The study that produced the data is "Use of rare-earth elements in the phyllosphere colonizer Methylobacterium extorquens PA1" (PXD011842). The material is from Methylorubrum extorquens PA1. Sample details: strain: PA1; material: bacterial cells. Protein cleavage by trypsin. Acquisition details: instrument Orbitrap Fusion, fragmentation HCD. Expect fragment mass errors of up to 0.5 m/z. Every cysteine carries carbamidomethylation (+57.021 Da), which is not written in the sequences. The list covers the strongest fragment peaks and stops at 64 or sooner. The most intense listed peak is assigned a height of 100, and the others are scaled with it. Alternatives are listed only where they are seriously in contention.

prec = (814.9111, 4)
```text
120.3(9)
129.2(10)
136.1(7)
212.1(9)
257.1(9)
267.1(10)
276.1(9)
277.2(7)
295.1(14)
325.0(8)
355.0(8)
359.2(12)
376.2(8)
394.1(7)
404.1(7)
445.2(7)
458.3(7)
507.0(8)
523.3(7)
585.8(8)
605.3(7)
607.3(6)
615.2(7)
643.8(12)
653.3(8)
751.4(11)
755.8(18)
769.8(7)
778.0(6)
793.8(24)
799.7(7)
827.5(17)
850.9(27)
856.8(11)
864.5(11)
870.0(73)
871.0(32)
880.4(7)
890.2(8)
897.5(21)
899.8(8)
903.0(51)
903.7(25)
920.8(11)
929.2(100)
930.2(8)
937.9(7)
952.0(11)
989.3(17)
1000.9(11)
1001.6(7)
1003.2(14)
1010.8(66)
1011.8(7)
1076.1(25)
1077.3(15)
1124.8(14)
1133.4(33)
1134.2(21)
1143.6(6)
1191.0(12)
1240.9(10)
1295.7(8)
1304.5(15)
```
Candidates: {"AGQFFVGATLNMYPGPKGDRQNYEGLGQIK": 0.99}
Molecular formula: C146H222N40O43S | Bond coverage: 15 of 29 | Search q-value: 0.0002 | Neutral mass: 3255.615 Da
Annotation:
```text
120.3(9) = imm F
129.2(10) = none
136.1(7) = imm Y
212.1(9) = none
257.1(9) = b3
267.1(10) = none
276.1(9) = none
277.2(7) = none
295.1(14) = none
325.0(8) = none
355.0(8) = none
359.2(12) = none
376.2(8) = a4
394.1(7) = none
404.1(7) = b4
445.2(7) = y4
458.3(7) = none
507.0(8) = none
523.3(7) = a5
585.8(8) = none
605.3(7) = none
607.3(6) = none
615.2(7) = y6
643.8(12) = none
653.3(8) = y11 2+
751.4(11) = none
755.8(18) = y20 3+
769.8(7) = none
778.0(6) = b15 2+
793.8(24) = y21 3+
799.7(7) = none
827.5(17) = none
850.9(27) = y23 3+
856.8(11) = none
864.5(11) = none
870.0(73) = y24 3+
871.0(32) = none
880.4(7) = y16 2+
890.2(8) = none
897.5(21) = none
899.8(8) = none
903.0(51) = y25 3+
903.7(25) = none
920.8(11) = none
929.2(100) = y17 2+
930.2(8) = none
937.9(7) = none
952.0(11) = y26 3+
989.3(17) = none
1000.9(11) = y27 3+
1001.6(7) = y18-H2O 2+
1003.2(14) = none
1010.8(66) = y18 2+
1011.8(7) = none
1076.1(25) = y19 2+
1077.3(15) = none
1124.8(14) = none
1133.4(33) = y20 2+
1134.2(21) = none
1143.6(6) = none
1191.0(12) = none
1240.9(10) = none
1295.7(8) = none
1304.5(15) = y24 2+
```